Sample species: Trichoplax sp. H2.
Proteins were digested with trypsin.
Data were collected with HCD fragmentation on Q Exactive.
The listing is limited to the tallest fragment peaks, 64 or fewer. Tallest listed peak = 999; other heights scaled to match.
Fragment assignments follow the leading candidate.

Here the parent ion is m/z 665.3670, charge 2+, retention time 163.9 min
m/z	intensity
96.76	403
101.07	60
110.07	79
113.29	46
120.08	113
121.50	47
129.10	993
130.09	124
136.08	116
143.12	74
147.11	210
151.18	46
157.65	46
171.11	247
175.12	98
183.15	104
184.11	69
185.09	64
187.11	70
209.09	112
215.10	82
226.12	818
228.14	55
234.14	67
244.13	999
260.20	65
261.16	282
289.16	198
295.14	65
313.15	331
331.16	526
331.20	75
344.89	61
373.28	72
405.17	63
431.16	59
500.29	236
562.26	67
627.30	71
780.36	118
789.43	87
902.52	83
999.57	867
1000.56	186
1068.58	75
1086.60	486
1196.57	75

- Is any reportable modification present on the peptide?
  Nope.

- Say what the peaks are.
  147.11,y1 +K
260.20,y2 +L
373.28,y3 +L
789.43,y7
902.52,y8 +I
999.57,y9 +P
500.29,y9^2
1086.60,y10 +S
244.13,b2 +DK
331.16,b3 +S
129.10,y1-18
130.09,y1-17
1068.58,y10-18
226.12,b2-18
313.15,b3-18
185.09,internal SP
627.30,internal PITEAD

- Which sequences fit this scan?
  DKSPITEADLLK
Reliability: very strong

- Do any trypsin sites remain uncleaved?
  n = 1; after K2.

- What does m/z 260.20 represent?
  At m/z 260.20: y2, corresponding to the last 2 residues (LK), charge 1+.

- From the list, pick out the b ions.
  b2 and b3.

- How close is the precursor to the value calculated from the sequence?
  The mass error is +0.5 ppm, as the calculated m/z is 665.3666.